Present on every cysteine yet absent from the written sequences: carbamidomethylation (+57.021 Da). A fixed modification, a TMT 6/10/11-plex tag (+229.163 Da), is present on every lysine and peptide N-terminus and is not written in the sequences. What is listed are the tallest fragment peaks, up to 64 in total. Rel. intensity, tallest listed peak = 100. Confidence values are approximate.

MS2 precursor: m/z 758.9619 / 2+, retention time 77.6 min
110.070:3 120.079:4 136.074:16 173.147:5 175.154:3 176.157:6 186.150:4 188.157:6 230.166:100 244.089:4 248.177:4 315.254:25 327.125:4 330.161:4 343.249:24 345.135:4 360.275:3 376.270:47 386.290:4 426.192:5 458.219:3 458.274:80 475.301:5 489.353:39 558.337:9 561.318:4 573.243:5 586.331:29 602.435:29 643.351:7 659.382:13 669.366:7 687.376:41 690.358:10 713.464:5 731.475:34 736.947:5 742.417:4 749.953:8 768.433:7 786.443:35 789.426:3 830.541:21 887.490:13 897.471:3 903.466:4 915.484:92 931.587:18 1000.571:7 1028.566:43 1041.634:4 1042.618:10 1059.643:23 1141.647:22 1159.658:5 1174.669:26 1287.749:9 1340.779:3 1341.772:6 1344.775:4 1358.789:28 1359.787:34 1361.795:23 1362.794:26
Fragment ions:
376.270,y1 +K
489.353,y2 +L
602.435,y3 +I
731.475,y4 +E
830.541,y5 +V
931.587,y6 +T
1059.643,y7 +Q
1174.669,y8 +N[Deamidated]
343.249,b1 +I
458.274,b2 +N[Deamidated]
586.331,b3 +Q
687.376,b4 +T
786.443,b5 +V
915.484,b6 +E
1028.566,b7 +I
1141.647,b8 +L
713.464,y4-H2O
1041.634,y7-H2O
1042.618,y7-NH3
669.366,b4-H2O
768.433,b5-H2O
897.471,b6-H2O
315.254,a1
558.337,a3
659.382,a4
887.490,a6
1000.571,a7
749.953,precursor-H2O++
244.089,internal N[Deamidated]Q
327.125,internal N[Deamidated]QT-H2O
330.161,internal TVE
345.135,internal N[Deamidated]QT
458.219,internal QTVE
230.166,whole tag
Possible sequences:
* IN[Deamidated]QTVEILK [0.99]
Modifications: deamidation on N2
Molecular formula: C63[13C]8H123N13[15N]2O20
Error: -12.2 ppm
Intensity explained: 77%
Order taken from the database: none

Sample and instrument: Sample from Mus musculus. Recorded for this sample: run type: fraction series; material: striatum; mixed conditions: vehicle + L-dopa and sitagliptin + L-dopa; fraction: fraction 01. For digestion, trypsin was used. Acquired on Orbitrap Exploris 240 with HCD.